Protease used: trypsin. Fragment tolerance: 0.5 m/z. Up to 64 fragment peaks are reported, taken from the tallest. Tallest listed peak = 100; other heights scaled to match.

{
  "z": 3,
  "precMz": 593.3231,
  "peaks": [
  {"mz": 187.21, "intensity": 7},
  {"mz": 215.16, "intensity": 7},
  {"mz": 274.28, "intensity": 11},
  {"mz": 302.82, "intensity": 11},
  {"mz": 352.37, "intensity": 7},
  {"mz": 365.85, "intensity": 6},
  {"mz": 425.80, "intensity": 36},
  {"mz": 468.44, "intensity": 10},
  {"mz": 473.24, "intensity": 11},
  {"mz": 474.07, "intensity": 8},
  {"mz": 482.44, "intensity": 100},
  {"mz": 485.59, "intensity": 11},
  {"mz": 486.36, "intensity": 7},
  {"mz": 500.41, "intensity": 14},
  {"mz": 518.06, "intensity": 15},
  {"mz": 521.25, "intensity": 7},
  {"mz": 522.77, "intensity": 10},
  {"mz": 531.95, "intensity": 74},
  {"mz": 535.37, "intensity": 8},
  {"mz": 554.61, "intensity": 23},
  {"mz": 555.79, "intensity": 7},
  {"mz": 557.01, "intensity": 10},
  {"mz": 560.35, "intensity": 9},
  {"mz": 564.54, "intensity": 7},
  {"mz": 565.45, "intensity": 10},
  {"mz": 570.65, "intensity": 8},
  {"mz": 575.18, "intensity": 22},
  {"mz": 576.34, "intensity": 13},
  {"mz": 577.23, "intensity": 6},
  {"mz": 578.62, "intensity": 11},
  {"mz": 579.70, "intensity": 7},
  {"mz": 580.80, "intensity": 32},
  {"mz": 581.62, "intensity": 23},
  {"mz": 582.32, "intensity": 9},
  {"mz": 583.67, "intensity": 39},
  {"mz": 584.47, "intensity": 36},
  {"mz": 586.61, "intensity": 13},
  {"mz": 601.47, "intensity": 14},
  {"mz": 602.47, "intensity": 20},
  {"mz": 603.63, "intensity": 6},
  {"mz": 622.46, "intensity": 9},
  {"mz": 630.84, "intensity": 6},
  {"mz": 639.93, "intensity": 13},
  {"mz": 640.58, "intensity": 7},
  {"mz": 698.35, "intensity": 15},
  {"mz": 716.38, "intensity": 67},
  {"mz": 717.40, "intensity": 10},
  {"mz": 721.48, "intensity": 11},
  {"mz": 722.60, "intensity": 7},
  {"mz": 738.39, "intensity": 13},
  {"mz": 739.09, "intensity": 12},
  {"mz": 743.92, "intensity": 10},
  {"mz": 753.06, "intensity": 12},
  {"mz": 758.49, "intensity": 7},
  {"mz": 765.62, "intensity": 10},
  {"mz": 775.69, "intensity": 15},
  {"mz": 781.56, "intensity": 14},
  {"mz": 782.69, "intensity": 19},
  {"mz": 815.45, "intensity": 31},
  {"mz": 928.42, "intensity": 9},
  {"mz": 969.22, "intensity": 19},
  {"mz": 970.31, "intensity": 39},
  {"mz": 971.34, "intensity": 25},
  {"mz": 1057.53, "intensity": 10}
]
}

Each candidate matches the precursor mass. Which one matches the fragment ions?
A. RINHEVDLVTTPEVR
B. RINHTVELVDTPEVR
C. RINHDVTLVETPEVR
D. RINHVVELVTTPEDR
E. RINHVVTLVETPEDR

B

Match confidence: very strong, 99%
Fragment annotation: 274.28 y2+, 425.80 b7++, 482.44 b8++, 500.41 y4+, 521.25 b4+, 531.95 b9++, 601.47 y5+, 622.46 b5+, 630.84 b11-H2O++, 639.93 b11++, 698.35 y6-H2O+ or y12++, 716.38 y6+, 717.40 y6+ isotope, 721.48 b6+, 743.92 b13-H2O++, 753.06 b13++, 815.45 y7+, 928.42 y8+, 1057.53 y9+